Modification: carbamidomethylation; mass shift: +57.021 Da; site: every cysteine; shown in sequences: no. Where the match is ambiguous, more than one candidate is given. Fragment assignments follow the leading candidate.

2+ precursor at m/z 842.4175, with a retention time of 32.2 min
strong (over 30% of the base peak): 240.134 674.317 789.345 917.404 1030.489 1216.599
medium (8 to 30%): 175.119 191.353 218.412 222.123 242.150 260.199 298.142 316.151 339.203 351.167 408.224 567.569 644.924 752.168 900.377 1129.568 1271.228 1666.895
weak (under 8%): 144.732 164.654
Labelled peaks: y1 175.12, b2-H2O 222.12, b2 240.13, int(LQ) 242.15, int(VES) 316.15, b3 339.20, y7 674.32, y8 789.35, y9-NH3 900.38, y9 917.40, y10 1030.49, y11 1129.57, y12 1216.60
Possible peptides:
  (-17.03)-QKVESVLQDGGNEAAR [99%]
Modified residues: cyclisation to pyroglutamate on the N-terminus
Explained intensity: 75%
Bonds covered: 9 of 15
Organism: Madurella mycetomatis
Precursor neutral mass: 1682.820 Da

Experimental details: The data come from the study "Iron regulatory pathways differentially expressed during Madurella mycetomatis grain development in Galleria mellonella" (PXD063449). Sample source (organism): Madurella mycetomatis. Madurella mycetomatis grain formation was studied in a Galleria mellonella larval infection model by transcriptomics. The sample was digested using trypsin. Data were collected with HCD fragmentation on Q Exactive.